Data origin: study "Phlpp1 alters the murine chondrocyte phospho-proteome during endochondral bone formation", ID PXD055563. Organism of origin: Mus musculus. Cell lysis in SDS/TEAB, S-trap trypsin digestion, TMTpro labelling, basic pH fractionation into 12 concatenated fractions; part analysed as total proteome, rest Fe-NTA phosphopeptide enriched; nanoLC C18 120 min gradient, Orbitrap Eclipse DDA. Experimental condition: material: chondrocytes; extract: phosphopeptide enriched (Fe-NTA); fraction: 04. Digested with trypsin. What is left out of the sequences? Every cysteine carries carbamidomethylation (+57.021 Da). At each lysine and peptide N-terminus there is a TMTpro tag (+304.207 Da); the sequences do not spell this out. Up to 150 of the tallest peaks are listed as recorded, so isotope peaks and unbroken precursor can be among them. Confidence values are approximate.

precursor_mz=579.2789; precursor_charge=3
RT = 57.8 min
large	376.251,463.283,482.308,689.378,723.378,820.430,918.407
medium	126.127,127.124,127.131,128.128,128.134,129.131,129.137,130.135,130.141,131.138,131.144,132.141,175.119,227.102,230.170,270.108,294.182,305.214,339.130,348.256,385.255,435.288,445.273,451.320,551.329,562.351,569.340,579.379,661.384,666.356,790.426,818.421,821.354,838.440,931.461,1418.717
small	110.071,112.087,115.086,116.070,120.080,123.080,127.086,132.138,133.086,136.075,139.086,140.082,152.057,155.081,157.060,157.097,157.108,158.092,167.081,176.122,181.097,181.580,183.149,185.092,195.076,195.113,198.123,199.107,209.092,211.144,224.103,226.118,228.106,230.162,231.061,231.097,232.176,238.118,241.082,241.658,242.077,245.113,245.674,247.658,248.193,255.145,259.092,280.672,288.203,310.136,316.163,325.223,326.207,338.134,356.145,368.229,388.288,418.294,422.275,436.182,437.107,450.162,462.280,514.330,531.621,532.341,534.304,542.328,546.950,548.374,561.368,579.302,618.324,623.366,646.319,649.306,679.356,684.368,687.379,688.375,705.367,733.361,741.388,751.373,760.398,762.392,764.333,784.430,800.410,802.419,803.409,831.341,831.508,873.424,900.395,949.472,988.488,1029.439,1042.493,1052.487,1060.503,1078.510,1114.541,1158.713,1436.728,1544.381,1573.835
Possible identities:
1. ASPEEPGDS(+79.97)PPLR (very strong, 99%)
Mods: phosphorylation on S9
Calculated mass: 1734.8150 Da
Precursor error: -0.1 ppm
Explained intensity: 79%
Bond coverage: 11 of 12
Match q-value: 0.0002
Taxon: Mus musculus
Measured neutral mass: 1734.815 Da
Order taken from the database: P3-E4
Fragment ions: 820.430: y8-H3PO4; 463.283: b2; 482.308: y4; 689.378: b4; 723.378: y7-H3PO4; 918.407: y8; 376.251: b1; 818.421: b5; 445.273: b2-H2O; 551.329: y5-H3PO4; 126.127: tag reporter; 130.141: tag reporter; 129.131: tag reporter; 131.138: tag reporter; 130.135: tag reporter; 666.356: y6-H3PO4; 128.134: tag reporter; 661.384: a4; 129.137: tag reporter; 128.128: tag reporter; 127.131: tag reporter; 790.426: a5; 131.144: tag reporter; 127.124: tag reporter; 132.141: tag reporter; 821.354: y7; 175.119: y1; 227.102: int(PE); 305.214: tag ion; 385.255: y3; 435.288: a2; 270.108: int(PGD); 348.256: a1; 542.328: b3-H2O; 356.145: int(PEE); 155.081: int(PG); 949.472: y9-H3PO4; 532.341: a3; 199.107: int(PE-CO); 209.092: int(PE-H2O); 167.081: int(SP-H2O); 437.107: int(PGDS(+79.97)); 649.306: y5; 900.395: y8-H2O; 368.229: y3-NH3; 127.086: int(PG-CO); 338.134: int(PEE-H2O); 259.092: int(EE); 1029.439: y9-H2O; 288.203: y2; 183.149: int(PL-CO); 800.410: b5-H2O; 158.092: y1-NH3; 185.092: int(SP); 764.333: y6; 211.144: int(PL); 241.658: y4^2+; 231.097: int(EE-CO); 157.108: y1-H2O; 112.087: imm(R-NH3); 241.082: int(EE-H2O); 228.106: int(PE) M+1; 132.138: tag reporter; 157.097: int(SP-CO); 1078.510: y10-H3PO4; 195.113: int(PP); 176.122: y1 M+1